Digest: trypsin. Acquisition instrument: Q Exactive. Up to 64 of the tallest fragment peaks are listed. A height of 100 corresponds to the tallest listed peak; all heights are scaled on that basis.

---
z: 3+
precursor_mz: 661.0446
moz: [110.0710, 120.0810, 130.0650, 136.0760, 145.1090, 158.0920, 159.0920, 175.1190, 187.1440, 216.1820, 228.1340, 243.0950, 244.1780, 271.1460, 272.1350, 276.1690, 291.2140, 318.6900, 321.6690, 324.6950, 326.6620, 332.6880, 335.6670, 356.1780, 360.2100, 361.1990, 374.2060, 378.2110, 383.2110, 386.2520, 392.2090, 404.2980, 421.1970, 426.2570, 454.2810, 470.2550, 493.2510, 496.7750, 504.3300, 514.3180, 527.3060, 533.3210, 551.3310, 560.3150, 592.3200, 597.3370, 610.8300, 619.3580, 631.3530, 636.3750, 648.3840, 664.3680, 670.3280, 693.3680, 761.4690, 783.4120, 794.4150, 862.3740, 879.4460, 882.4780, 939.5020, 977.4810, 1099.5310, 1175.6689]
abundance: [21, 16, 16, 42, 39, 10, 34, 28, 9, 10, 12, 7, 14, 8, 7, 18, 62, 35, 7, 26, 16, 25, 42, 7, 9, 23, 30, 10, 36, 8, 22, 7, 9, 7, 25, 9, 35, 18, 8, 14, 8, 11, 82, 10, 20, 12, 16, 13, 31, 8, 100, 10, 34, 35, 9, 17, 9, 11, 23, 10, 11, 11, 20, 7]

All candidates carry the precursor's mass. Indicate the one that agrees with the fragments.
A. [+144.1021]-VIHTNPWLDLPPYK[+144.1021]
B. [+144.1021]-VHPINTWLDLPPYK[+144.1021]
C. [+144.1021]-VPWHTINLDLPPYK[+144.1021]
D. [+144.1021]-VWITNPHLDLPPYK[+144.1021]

Best fit: C
Matched ions (b and y): 11 for A, 11 for B, 14 for C and 10 for D.

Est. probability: 0.99
Matched peaks: y1 at 291.21, y2 at 454.28, y3 at 551.33, y3++ at 276.17, y4 at 648.38, y4++ at 324.70, y5 at 761.47, b1 at 244.18, b3 at 527.31, b4 at 664.37, b4++ at 332.69, b5++ at 383.21, b7++ at 496.78, b9++ at 610.83, y3-H2O at 533.32, y4-NH3 at 631.35, b5-H2O++ at 374.21, a1 at 216.18, a4 at 636.38, int IN at 228.13, int PWH at 421.20, H immonium at 110.07, Y immonium at 136.08, W immonium at 159.09, tag ion at 145.11